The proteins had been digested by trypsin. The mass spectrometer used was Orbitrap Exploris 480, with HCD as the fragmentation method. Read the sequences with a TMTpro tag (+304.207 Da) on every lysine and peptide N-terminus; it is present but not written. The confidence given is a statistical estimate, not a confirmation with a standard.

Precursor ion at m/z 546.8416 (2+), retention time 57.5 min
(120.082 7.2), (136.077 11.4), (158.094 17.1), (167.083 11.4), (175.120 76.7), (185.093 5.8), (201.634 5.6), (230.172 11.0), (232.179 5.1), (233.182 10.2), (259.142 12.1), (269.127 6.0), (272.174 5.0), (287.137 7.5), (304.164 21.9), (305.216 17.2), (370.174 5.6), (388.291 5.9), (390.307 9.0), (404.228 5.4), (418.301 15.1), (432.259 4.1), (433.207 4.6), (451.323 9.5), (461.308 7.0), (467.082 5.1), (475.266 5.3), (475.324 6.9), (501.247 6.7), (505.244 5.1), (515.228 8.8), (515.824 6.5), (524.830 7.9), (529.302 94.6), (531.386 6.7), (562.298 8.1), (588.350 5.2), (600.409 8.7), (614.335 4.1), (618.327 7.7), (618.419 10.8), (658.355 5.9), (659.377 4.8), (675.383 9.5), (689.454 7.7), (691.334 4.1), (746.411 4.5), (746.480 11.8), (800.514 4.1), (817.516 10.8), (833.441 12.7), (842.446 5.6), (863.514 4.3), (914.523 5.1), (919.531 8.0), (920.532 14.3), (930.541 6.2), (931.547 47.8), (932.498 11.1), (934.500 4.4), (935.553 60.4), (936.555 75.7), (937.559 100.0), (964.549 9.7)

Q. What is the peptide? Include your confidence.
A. LLSAGATR
Confidence: confident

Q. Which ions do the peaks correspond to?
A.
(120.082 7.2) [?], (136.077 11.4) [?], (158.094 17.1) [y1-NH3+], (167.083 11.4) [?], (175.120 76.7) [y1+], (185.093 5.8) [?], (201.634 5.6) [?], (230.172 11.0) [?], (232.179 5.1) [?], (233.182 10.2) [?], (259.142 12.1) [y2-NH3+], (269.127 6.0) [?], (272.174 5.0) [?], (287.137 7.5) [internal SAGA], (304.164 21.9) [?], (305.216 17.2) [tag ion], (370.174 5.6) [?], (388.291 5.9) [?], (390.307 9.0) [a1+], (404.228 5.4) [y4+], (418.301 15.1) [b1+], (432.259 4.1) [?], (433.207 4.6) [?], (451.323 9.5) [?], (461.308 7.0) [?], (467.082 5.1) [?], (475.266 5.3) [y5+], (475.324 6.9) [?], (501.247 6.7) [?], (505.244 5.1) [?], (515.228 8.8) [?], (515.824 6.5) [?], (524.830 7.9) [?], (529.302 94.6) [?], (531.386 6.7) [b2+], (562.298 8.1) [y6+], (588.350 5.2) [?], (600.409 8.7) [b3-H2O+], (614.335 4.1) [?], (618.327 7.7) [?], (618.419 10.8) [b3+], (658.355 5.9) [y7-NH3+], (659.377 4.8) [?], (675.383 9.5) [y7+], (689.454 7.7) [b4+], (691.334 4.1) [?], (746.411 4.5) [?], (746.480 11.8) [b5+], (800.514 4.1) [?], (817.516 10.8) [b6+], (833.441 12.7) [?], (842.446 5.6) [?], (863.514 4.3) [?], (914.523 5.1) [?], (919.531 8.0) [?], (920.532 14.3) [?], (930.541 6.2) [?], (931.547 47.8) [?], (932.498 11.1) [?], (934.500 4.4) [?], (935.553 60.4) [?], (936.555 75.7) [?], (937.559 100.0) [?], (964.549 9.7) [?]

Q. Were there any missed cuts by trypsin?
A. None.